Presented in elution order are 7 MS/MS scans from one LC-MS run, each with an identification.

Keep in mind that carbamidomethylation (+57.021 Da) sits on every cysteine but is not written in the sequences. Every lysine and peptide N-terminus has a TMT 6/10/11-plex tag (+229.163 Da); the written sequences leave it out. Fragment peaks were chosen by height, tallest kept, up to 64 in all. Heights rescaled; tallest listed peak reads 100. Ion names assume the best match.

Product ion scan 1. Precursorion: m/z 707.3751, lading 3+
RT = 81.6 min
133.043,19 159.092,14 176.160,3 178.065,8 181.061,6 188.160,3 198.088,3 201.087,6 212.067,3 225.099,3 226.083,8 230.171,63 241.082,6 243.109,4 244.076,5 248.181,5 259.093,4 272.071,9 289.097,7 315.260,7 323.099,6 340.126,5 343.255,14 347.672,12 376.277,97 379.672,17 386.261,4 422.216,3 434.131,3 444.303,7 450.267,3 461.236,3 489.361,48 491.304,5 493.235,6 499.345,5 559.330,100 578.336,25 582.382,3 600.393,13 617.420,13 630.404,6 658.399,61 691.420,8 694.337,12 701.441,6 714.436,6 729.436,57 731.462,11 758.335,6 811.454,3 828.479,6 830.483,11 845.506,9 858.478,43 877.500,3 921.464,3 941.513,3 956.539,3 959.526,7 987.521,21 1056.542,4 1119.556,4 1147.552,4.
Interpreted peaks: 376.277 (y1 +K) | 489.361 (y2 +L) | 617.420 (y3 +Q) | 731.462 (y4 +N) | 845.506 (y5 +N) | 343.255 (b1 +L) | 444.303 (b2 +T) | 559.330 (b3 +D) | 658.399 (b4 +V) | 729.436 (b5 +A) | 858.478 (b6 +E) | 987.521 (b7 +E) | 1147.552 (b8 +C) | 600.393 (y3-NH3) | 714.436 (y4-NH3) | 828.479 (y5-NH3) | 956.539 (y6-NH3) | 315.260 (a1) | 630.404 (a4) | 701.441 (a5) | 830.483 (a6) | 959.526 (a7) | 1119.556 (a8) | 201.087 (int(AE)) | 241.082 (int(EE-H2O)) | 243.109 (int(QN)) | 259.093 (int(EE)) | 289.097 (int(CQ)) | 133.043 (Imm-C(cam)) | 230.171 (intact tag)
Sequences that fit:
1. LTDVAEECQNNQLK 0.99
Mods: only the fixed ones
Calculated monoisotopic mass: 2119.0985 Da
Bonds covered: 13 of 13
Neutral mass: 2119.103 Da
Probably co-isolated: M[Oxidation]HEDINEEWISDK, 3+, precursor 707.35. Ions: 491.304 (y2) | 578.336 (y3) | 691.420 (y4) | 758.335 (b4) | 877.500 (y5)

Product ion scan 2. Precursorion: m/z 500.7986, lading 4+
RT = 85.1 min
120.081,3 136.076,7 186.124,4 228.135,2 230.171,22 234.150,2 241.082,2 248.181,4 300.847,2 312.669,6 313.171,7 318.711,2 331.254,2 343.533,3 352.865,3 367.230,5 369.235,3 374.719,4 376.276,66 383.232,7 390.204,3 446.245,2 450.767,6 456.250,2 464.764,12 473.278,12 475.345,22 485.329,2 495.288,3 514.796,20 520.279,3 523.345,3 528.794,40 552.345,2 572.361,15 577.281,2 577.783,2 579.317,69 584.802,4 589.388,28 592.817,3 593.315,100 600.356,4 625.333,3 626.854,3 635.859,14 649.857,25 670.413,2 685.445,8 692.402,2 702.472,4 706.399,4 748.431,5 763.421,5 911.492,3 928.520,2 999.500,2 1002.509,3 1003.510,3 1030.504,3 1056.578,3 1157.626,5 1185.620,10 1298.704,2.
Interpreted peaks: 376.276 (y1 +K) | 475.345 (y2 +V) | 589.388 (y3 +N) | 702.472 (y4 +L) | 367.230 (b1 +H) | 318.711 (b3++ +LR) | 383.232 (b4++ +E) | 928.520 (b5 +Y) | 464.764 (b5++) | 1056.578 (b6 +Q) | 528.794 (b6++) | 352.865 (b6+++) | 1185.620 (b7 +E) | 593.315 (b7++) | 1298.704 (b8 +L) | 649.857 (b8++) | 706.399 (b9++ +L) | 763.421 (b10++ +N) | 572.361 (y3-NH3) | 685.445 (y4-NH3) | 748.431 (b4-NH3) | 374.719 (b4-NH3++) | 911.492 (b5-NH3) | 456.250 (b5-NH3++) | 520.279 (b6-NH3++) | 584.802 (b7-NH3++) | 1157.626 (a7) | 228.135 (int(LN)) | 136.076 (Imm-Y) | 230.171 (intact tag)
Sequences that fit:
1. HLREYQELLNVK 0.99
Mods: only the fixed ones
Calculated monoisotopic mass: 1999.1620 Da
Bonds covered: 10 of 11
Species: Mus musculus
Neutral mass: 1999.165 Da

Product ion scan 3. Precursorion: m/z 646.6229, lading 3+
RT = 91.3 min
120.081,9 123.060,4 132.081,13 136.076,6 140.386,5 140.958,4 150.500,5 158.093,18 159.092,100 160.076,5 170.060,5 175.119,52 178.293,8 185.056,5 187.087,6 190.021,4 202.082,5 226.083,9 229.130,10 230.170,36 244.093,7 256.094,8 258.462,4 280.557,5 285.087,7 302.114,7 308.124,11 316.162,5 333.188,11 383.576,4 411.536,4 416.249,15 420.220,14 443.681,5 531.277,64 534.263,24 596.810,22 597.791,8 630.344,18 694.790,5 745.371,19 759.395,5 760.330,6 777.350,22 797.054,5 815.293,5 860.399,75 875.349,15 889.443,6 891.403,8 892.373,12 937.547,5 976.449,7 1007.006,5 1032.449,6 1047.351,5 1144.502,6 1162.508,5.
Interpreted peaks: 175.119 (y1 +R) | 333.188 (y3 +SA) | 420.220 (y4 +S) | 534.263 (y5 +N) | 777.350 (y7 +NE) | 892.373 (y8 +D) | 416.249 (b1 +W) | 531.277 (b2 +D) | 630.344 (b3 +V) | 745.371 (b4 +D) | 860.399 (b5 +D) | 158.093 (y1-NH3) | 229.130 (y2-NH3) | 316.162 (y3-NH3) | 760.330 (y7-NH3) | 875.349 (y8-NH3) | 202.082 (int(NS)) | 226.083 (int(NE-H2O)) | 244.093 (int(NE)) | 302.114 (int(DW)) | 159.092 (Imm-W) | 230.170 (intact tag)
Sequences that fit:
1. WDVDDWDNENSSAR 0.99
Mods: only the fixed ones
Calculated monoisotopic mass: 1936.8390 Da
Bonds covered: 11 of 13
Species: Mus musculus
Neutral mass: 1936.847 Da

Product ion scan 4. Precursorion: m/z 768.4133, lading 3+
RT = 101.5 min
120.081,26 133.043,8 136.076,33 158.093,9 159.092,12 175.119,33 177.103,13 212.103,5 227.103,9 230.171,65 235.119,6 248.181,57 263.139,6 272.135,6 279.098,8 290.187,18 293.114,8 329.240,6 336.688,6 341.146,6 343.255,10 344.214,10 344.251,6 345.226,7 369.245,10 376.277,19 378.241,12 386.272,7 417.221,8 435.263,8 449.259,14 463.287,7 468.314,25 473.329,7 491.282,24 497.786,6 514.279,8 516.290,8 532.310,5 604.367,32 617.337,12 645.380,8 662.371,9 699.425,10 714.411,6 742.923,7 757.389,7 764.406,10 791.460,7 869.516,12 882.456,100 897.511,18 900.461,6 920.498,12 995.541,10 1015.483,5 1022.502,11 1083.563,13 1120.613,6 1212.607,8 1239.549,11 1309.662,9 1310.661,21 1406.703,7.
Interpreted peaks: 175.119 (y1 +R) | 345.226 (y3 +GL) | 791.460 (y6 +FLW) | 920.498 (y7 +E) | 1083.563 (y8 +Y) | 1212.607 (y9 +E) | 1309.662 (y10 +P) | 1406.703 (y11 +P) | 386.272 (b1 +R) | 897.511 (b6) | 449.259 (b6++) | 497.786 (b7++ +P) | 158.093 (y1-NH3) | 514.279 (y4-NH3) | 468.314 (b2-NH3) | 869.516 (a6) | 120.081 (Imm-F) | 136.076 (Imm-Y) | 159.092 (Imm-W) | 230.171 (intact tag)
Sequences that fit:
1. RVPNSNPPEYEFLWGLR 0.99
Mods: only the fixed ones
Calculated monoisotopic mass: 2302.2061 Da
Bonds covered: 9 of 16
Species: Mus musculus
Neutral mass: 2302.218 Da

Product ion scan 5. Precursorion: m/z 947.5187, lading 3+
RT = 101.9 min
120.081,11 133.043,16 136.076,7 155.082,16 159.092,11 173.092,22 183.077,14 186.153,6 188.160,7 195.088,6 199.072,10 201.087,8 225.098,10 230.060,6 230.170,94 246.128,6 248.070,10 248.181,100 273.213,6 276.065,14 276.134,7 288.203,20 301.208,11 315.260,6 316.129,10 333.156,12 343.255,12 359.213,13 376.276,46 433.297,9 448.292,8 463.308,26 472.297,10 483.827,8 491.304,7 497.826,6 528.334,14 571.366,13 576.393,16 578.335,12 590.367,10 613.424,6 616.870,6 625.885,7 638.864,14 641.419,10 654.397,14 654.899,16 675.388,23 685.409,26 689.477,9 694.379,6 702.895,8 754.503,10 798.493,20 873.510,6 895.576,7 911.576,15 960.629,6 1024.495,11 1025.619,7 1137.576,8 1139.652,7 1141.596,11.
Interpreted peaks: 376.276 (y1 +K) | 433.297 (y2 +G) | 1024.495 (y8) | 1137.576 (y9 +I) | 359.213 (b1 +E) | 472.297 (b2 +L) | 571.366 (b3 +V) | 685.409 (b4 +N) | 798.493 (b5 +L) | 911.576 (b6 +I) | 1025.619 (b7 +N) | 638.864 (b9++ +NH) | 702.895 (b10++ +Q) | 694.379 (b10-NH3++) | 133.043 (Imm-C(cam)) | 230.170 (intact tag)
Sequences that fit:
1. ELVNLINNHQVTVISGETGCGK 0.99
Mods: only the fixed ones
Calculated monoisotopic mass: 2839.5268 Da
Bonds covered: 13 of 21
Species: Mus musculus
Neutral mass: 2839.534 Da
Probably co-isolated: AINLLPANTQINDIR, 2+, precursor 948.05. Ions: 288.203 (y2) | 528.334 (b3) | 641.419 (b4) | 754.503 (b5) | 1141.596 (y10)

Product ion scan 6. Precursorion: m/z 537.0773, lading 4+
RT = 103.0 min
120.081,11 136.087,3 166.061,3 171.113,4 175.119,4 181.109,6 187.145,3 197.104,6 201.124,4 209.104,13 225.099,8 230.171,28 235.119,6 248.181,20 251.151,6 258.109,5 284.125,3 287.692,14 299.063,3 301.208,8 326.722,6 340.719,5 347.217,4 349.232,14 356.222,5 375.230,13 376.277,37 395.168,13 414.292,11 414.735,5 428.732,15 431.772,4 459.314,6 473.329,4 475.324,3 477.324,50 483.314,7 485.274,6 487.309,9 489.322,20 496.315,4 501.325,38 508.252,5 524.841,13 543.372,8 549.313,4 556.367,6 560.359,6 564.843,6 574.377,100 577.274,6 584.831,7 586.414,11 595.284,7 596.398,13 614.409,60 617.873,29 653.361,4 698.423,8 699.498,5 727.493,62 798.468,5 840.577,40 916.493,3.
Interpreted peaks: 376.277 (y1 +K) | 477.324 (y2 +T) | 574.377 (y3 +P) | 287.692 (y3++) | 356.222 (y4++ +H) | 798.468 (y5 +S) | 549.313 (y8++ +ADI) | 584.831 (y9++ +A) | 653.361 (y10++ +H) | 301.208 (b1 +A) | 414.292 (b2 +L) | 501.325 (b3 +S) | 614.409 (b4 +L) | 727.493 (b5 +L) | 840.577 (b6 +L) | 489.322 (b7++ +H) | 524.841 (b8++ +A) | 560.359 (b9++ +A) | 617.873 (b10++ +D) | 459.314 (y2-H2O) | 556.367 (y3-H2O) | 347.217 (y4-H2O++) | 483.314 (b3-H2O) | 596.398 (b4-H2O) | 473.329 (a3) | 586.414 (a4) | 699.498 (a5) | 181.109 (int(HA-CO)) | 197.104 (int(SH-CO)) | 201.124 (int(LS)) | 209.104 (int(HA)) | 225.099 (int(SH)) | 235.119 (int(HP)) | 251.151 (int(LH)) | 258.109 (int(AAD)) | 395.168 (int(HAAD)) | 230.171 (intact tag)
Sequences that fit:
1. ALSLLLHAADISHPTK 0.99
Mods: only the fixed ones
Calculated monoisotopic mass: 2144.2723 Da
Bonds covered: 15 of 15
Species: Mus musculus
Neutral mass: 2144.280 Da

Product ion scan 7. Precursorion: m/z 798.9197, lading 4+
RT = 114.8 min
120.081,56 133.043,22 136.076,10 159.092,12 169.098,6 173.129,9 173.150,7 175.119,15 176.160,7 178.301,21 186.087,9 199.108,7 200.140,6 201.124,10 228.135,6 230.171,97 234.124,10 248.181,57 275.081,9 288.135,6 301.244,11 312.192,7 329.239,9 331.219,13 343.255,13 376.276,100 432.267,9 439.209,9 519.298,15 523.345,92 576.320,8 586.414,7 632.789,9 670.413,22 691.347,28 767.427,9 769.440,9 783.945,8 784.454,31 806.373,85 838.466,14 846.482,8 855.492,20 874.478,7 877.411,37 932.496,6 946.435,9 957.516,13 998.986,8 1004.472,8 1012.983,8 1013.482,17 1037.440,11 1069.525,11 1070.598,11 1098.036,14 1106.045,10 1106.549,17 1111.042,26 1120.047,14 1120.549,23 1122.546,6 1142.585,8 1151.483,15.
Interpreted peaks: 376.276 (y1 +K) | 523.345 (y2 +F) | 670.413 (y3 +F) | 784.454 (y4 +N) | 855.492 (y5 +A) | 331.219 (b1 +T) | 432.267 (b2 +T) | 519.298 (b3 +S) | 576.320 (b4 +G) | 691.347 (b5 +D) | 806.373 (b6 +D) | 877.411 (b7 +A) | 1037.440 (b8 +C) | 1151.483 (b9 +N) | 1012.983 (b17++) | 1069.525 (b18++ +L) | 1120.047 (b19++ +T) | 767.427 (y4-NH3) | 838.466 (y5-NH3) | 1004.472 (b17-NH3++) | 1111.042 (b19-H2O++) | 169.098 (int(PA)) | 173.129 (int(TV-CO)) | 186.087 (int(AN)) | 200.140 (int(NL-CO)) | 201.124 (int(TV)) | 228.135 (int(NL)) | 275.081 (int(CN)) | 120.081 (Imm-F) | 133.043 (Imm-C(cam)) | 230.171 (intact tag) | 1013.482 (b17++ 13C) | 1120.549 (b19++ 13C)
Sequences that fit:
1. TTSGDDACNLTSFRPATLTVANFFK 0.99
Mods: only the fixed ones
Calculated monoisotopic mass: 3191.6327 Da
Bonds covered: 17 of 24
Species: Mus musculus
Neutral mass: 3191.650 Da

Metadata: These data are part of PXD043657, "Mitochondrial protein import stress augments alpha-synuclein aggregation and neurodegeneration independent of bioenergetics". This sample is of Mus musculus origin. Mouse model of Parkinson disease expressing A53T alpha-synuclein was compared with the same model carrying a mild mitochondrial protein import clogger (Ant1 mutant). Detergent-insoluble fractions of spinal cord were analysed by TMT proteomics to find co-aggregating mitochondrial proteins. Conditions of this sample: material: spinal cord, Triton X-100 insoluble fraction; extract: 0.5% Triton X-100 insoluble fraction. Proteins were cut into peptides with trypsin. Mass spectrometer: Orbitrap Fusion Lumos.